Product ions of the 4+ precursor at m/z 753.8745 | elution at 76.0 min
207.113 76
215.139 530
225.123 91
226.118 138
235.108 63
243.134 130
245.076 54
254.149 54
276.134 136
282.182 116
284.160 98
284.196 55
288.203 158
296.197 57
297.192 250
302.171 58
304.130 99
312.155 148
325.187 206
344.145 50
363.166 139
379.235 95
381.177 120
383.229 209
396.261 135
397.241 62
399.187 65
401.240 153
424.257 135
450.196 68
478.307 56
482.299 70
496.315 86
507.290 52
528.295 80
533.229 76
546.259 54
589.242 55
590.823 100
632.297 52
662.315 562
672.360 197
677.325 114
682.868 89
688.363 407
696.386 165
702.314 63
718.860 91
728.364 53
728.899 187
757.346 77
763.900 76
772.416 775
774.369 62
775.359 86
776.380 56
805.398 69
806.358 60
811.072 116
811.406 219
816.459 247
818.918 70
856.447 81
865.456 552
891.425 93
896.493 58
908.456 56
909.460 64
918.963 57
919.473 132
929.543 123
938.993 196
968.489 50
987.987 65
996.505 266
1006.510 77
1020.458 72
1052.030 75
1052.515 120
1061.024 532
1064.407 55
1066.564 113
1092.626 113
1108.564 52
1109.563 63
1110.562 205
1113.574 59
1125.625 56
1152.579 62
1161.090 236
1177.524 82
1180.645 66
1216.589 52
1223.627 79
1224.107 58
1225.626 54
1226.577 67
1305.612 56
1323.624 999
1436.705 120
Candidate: EISSFQTVEDFWSLYNHIKPSSELR - very strong, 99%
PTMs: none; Chemical formula: C137H202N34O43; Calculated monoisotopic mass: 3011.4665 Da; Explained intensity: 47%; Protein's organism: Psylliodes chrysocephalus; Neutral mass: 3011.469 Da; Residues the ladder does not order: E1-I2, S3-Q6, N16-H17, P20-E23, L24-R25
Peaks accounted for: y2 at 288.20 | y6 at 688.36 | y7 at 816.46 | y8 at 929.54 | y10 at 1180.65 | y10^2 at 590.82 | y11^2 at 672.36 | y12^2 at 728.90 | y13^2 at 772.42 | y14^2 at 865.46 | y15^2 at 938.99 | y16^2 at 996.51 | y17^2 at 1061.02 | y18^2 at 1110.56 | y19^2 at 1161.09 | b2 at 243.13 | y13-17^2 at 763.90 | y14-18^2 at 856.45 | y16-17^2 at 987.99 | y17-17^2 at 1052.52 | y19-17^2 at 1152.58 | y20-17^2 at 1216.59 | b2-18 at 225.12 | b3-18 at 312.16 | b4-18 at 399.19 | b5-18 at 546.26 | b7-18 at 775.36 | a2 at 215.14 | a3 at 302.17 | internal SF-28 at 207.11 | internal SF at 235.11 | internal ED at 245.08 | internal FQ at 276.13 | internal VED at 344.15 | internal SFQ at 363.17 | internal SSFQ at 450.20

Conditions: Origin (species): Psylliodes chrysocephalus. Recorded for this sample: material: whole body, adult females (pool of 4). The peptides result from digestion with trypsin. MS instrument: Q Exactive | fragmentation: HCD.